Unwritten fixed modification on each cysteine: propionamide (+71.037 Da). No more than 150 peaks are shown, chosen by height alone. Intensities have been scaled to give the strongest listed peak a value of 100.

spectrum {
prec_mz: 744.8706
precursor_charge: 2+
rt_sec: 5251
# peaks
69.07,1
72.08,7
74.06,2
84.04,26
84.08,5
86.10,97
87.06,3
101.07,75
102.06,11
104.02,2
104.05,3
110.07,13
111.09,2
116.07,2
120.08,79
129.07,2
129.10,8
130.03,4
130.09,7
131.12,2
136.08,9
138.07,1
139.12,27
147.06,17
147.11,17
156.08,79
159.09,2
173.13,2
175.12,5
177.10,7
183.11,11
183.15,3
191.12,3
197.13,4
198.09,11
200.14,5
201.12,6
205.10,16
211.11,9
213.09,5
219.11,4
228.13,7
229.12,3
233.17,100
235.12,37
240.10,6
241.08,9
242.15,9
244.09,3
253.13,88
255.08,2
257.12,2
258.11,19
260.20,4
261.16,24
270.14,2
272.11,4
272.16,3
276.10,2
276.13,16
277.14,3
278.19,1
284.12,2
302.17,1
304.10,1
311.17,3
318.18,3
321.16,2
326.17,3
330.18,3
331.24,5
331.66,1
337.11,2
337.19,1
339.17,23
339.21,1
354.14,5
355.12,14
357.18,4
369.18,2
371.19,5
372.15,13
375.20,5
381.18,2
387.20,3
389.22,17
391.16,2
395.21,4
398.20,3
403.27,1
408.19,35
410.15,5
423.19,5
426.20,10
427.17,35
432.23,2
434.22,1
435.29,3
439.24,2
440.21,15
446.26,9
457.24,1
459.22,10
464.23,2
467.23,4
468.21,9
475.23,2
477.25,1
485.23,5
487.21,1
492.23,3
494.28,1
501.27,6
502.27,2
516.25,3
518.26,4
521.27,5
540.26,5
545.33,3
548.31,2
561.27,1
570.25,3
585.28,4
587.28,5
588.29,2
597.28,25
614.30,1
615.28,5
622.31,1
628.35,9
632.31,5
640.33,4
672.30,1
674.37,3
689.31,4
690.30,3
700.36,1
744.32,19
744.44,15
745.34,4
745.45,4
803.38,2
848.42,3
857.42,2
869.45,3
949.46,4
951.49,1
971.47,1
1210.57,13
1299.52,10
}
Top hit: FIQENIFGICPH
Chance of being right: 0.99
Chemical formula: C69H101N17O18S; Precursor mass error: +2.4 ppm; Matched intensity: 63%; Bond coverage: 9 of 11; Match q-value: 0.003; Source protein: Protein disulfide-isomerase A3 (PDIA3, P30101); Protein's organism: Homo sapiens; Measured neutral mass: 1487.727 Da; Peptide ends: one end was not made by the enzyme
Assignments:
* 156.08 = y1
* 253.13 = y2
* 427.17 = y3
* 540.26 = y4
* 597.28 = y5
* 971.47 = y8
* 261.16 = b2
* 389.22 = b3
* 518.26 = b4
* 632.31 = b5
* 138.07 = y1-H2O
* 235.12 = y2-H2O
* 1210.57 = y10-H2O
* 614.30 = b5-H2O
* 615.28 = b5-NH3
* 233.17 = a2
* 177.10 = internal FG-CO
* 200.14 = internal NI-CO
* 205.10 = internal FG
* 228.13 = internal NI
* 240.10 = internal QE-H2O
* 242.15 = internal IQ
* 244.09 = internal EN
* 258.11 = internal QE
* 272.11 = internal CP
* 318.18 = internal IFG
* 339.17 = internal ENI-H2O
* 354.14 = internal QEN-H2O
* 357.18 = internal ENI
* 371.19 = internal IQE
* 372.15 = internal QEN
* 375.20 = internal NIF
* 432.23 = internal NIFG
* 485.23 = internal IQEN
* 492.23 = internal FGIC
* 84.04 = E-H2O immonium
* 86.10 = L/I immonium
* 87.06 = N immonium
* 101.07 = Q immonium
* 102.06 = E immonium
* 110.07 = H immonium
* 120.08 = F immonium

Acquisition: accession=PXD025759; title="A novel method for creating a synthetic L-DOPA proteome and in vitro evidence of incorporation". Organism: Homo sapiens. The proteins were cleaved with trypsin. Analysis was carried out on Q Exactive.